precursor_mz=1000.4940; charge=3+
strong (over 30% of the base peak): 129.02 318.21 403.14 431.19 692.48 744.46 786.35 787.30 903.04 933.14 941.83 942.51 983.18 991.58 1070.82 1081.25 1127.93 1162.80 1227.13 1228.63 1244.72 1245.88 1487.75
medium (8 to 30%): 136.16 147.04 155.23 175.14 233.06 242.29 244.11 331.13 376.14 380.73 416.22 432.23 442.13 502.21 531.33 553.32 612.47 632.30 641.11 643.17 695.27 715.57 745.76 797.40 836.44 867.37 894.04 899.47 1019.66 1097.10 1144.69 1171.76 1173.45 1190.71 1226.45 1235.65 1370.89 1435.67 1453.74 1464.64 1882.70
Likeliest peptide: GPYLVQSDGTVPFWSHSGNAIPSADQIR, 0.99
Formula: C134H199N37O42
Calculated mass: 2998.4573 Da
Mass error: +0.9 ppm
Cleavages seen: 15 of 27
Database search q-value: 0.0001
Identified fragments: imm. Y at 136.16; b2 at 155.23; y1 at 175.14; b3 at 318.21; y3 at 416.22; b4 at 431.19; b4 13C at 432.23; a5 at 502.21; y4 at 531.33; y19 3+ at 695.27; y7 at 786.35; y7 13C at 787.30; y8 at 899.47; y17-H2O 2+ at 933.14; y17 2+ at 941.83; y18 2+ at 991.58; y20 2+ at 1070.82; y21 2+ at 1127.93; y22 2+ at 1171.76; b23-H2O 2+ at 1190.71; y12 at 1228.63; y14-NH3 at 1435.67; y17 at 1882.70

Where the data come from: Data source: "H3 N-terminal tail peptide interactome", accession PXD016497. The specimen is from Xenopus laevis. Sample conditions: material: egg extract; extract: biotinylated H3.3 N-terminal tail peptide pull-down, streptavidin beads. Proteolysis was carried out with trypsin. MS instrument: Orbitrap Fusion | fragmentation: HCD. Low-resolution MS/MS; allow 0.5 m/z on fragment masses.